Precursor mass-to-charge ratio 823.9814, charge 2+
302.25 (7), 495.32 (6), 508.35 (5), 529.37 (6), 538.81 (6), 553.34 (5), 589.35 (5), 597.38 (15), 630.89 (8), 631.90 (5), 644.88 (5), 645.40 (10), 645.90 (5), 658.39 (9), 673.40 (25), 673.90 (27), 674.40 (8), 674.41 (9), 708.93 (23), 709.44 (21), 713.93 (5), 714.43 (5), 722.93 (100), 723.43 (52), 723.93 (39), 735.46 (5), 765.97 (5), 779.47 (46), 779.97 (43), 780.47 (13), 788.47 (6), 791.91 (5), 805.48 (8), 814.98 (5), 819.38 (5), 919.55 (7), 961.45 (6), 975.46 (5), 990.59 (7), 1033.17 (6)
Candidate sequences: {"IGQKVAHALAEGLGVIA": "99%"}
Chemical formula: C74H127N21O21
Precursor error: -2.0 ppm
Organism: Homo sapiens
Neutral mass: 1645.948 Da
Termini: one end was not made by the enzyme
Order not shown by the fragments: I1-A6, H7-A8, L9-A10, G12-G14
Peak annotations: 302.25 y3 | 529.37 y6 | 658.39 y7 | 597.38 b6 | 805.48 b8 | 673.40 b14++ | 722.93 b15++ | 779.47 b16++ | 508.35 b5-H2O | 788.47 b8-NH3 | 814.98 parent-H2O++

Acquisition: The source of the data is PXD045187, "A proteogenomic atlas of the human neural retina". Taxonomy: Homo sapiens. The sample: material: neural retina; clinical group: healthy (no visual impairment). Proteolytic enzyme: chymotrypsin. MS/MS acquired on timsTOF Pro 2. Fragment m/z values are accurate only to about 0.5.